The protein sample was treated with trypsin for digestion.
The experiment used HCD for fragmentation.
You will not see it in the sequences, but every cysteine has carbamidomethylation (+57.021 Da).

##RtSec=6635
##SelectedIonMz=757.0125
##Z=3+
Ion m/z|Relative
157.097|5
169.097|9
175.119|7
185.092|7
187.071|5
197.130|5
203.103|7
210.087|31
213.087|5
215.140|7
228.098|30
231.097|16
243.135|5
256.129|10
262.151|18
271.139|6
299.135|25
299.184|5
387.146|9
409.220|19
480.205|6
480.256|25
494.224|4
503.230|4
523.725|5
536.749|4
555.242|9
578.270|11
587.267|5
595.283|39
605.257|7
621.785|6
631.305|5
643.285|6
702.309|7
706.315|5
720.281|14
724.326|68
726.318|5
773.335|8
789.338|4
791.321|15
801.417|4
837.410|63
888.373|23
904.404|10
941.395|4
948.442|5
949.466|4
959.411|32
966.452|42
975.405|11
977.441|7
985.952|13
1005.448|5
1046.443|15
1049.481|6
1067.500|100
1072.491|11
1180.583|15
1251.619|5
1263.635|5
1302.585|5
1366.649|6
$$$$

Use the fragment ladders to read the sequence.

From precursor m/z 757.0125 and charge 3+, the neutral mass comes to 2268.016 Da.

The y ions, taken from the C-terminus, build up from water plus a proton (19.018):
y1 175.119: +156.101 = R
y2 262.151: +87.032 = S
y3 409.220: +147.069 = F
y4 480.256: +71.036 = A
y5 595.283: +115.027 = D
y6 724.326: +129.043 = E
y7 837.410: +113.084 = L/I
y8 966.452: +129.042 = E
y9 1067.500: +101.048 = T
y10 1180.583: +113.083 = L/I
y11 1251.619: +71.036 = A
y12 1366.649: +115.030 = D
Gap from the last y ion to MH+: 902.37 = an unresolved gap

b series read N-terminus first; origin at a proton (1.007):
b 228.098: +227.091 = an unresolved gap
b 299.135: +71.037 = A

Between the cleavages of b 299.135 and y 1366.649, by the precursor mass: 604.25 = an unresolved gap

What the steps support is <gap 227.091>A<gap 604.25>DALTELEDAFSR; they leave the rest open. Each L may be isoleucine.

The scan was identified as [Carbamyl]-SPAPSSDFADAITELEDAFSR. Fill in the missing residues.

227.091 = [Carbamyl]-SP (calculated 227.091)
604.25 = PSSDFA (calculated 604.249)
Calculated mass 2268.018 Da; observed 2268.016 Da.

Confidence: 99%
Peak identities: 157.097 -> internal PS-CO, 169.097 -> internal PA, 175.119 -> y1, 185.092 -> internal PS, 187.071 -> internal AD, 197.130 -> internal IT-H2O, 203.103 -> internal TE-CO, 210.087 -> b2-H2O, 213.087 -> internal TE-H2O, 215.140 -> internal IT, 228.098 -> b2, 231.097 -> internal TE, 243.135 -> internal EL, 256.129 -> internal APS, 262.151 -> y2, 271.139 -> a3, 299.135 -> b3, 409.220 -> y3, 480.256 -> y4, 555.242 -> internal PAPSSD, 595.283 -> y5, 605.257 -> internal PSSDFA, 706.315 -> y6-H2O, 724.326 -> y6, 837.410 -> y7, 948.442 -> y8-H2O, 966.452 -> y8, 977.441 -> y18-NH3^2, 985.952 -> y18^2, 1049.481 -> y9-H2O, 1067.500 -> y9, 1180.583 -> y10, 1251.619 -> y11, 1366.649 -> y12